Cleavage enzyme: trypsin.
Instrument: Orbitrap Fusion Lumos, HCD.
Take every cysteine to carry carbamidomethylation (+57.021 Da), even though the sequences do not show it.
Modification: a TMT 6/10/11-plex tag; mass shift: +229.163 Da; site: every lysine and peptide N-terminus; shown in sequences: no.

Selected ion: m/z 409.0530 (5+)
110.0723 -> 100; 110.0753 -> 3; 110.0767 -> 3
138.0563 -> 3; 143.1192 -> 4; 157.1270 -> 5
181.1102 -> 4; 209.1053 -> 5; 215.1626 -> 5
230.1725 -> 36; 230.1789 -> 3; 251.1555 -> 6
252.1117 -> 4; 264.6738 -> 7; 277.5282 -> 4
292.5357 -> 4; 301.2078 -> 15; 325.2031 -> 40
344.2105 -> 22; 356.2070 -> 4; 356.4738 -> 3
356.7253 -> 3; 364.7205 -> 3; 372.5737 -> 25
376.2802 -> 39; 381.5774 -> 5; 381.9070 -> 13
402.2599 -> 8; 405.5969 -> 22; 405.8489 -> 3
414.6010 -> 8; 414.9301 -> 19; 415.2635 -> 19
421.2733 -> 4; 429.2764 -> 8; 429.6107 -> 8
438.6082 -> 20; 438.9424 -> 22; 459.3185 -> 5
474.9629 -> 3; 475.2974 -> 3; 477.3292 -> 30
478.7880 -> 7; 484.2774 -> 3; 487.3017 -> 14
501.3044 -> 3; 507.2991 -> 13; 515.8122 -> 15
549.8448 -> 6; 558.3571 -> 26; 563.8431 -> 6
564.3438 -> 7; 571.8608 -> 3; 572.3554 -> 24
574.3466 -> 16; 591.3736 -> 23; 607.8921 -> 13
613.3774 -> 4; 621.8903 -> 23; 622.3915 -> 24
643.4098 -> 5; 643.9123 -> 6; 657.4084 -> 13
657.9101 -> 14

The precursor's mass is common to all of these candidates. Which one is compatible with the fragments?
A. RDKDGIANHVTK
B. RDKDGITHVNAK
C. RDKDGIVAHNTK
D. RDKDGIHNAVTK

Answer C: RDKDGIVAHNTK.

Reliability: 99%
Marked peaks:
376.2802  y1
477.3292  y2
591.3736  y3
364.7205  y4(2+)
501.3044  b2
251.1555  b2(2+)
487.3017  b4(2+)
325.2031  b4(3+)
515.8122  b5(2+)
344.2105  b5(3+)
572.3554  b6(2+)
381.9070  b6(3+)
621.8903  b7(2+)
414.9301  b7(3+)
657.4084  b8(2+)
438.6082  b8(3+)
459.3185  y2-H2O
574.3466  y3-NH3
356.2070  y4-NH3(2+)
484.2774  b2-NH3
421.2733  b3-NH3(2+)
478.7880  b4-NH3(2+)
507.2991  b5-NH3(2+)
563.8431  b6-NH3(2+)
613.3774  b7-NH3(2+)
181.1102  int. AH-CO
209.1053  int. AH
252.1117  int. HN
643.4098  int. KDGI
110.0723  imm(H)
230.1725  cleaved tag
415.2635  b7(3+) 13C
438.9424  b8(3+) 13C
564.3438  b6-NH3(2+) 13C
622.3915  b7(2+) 13C
657.9101  b8(2+) 13C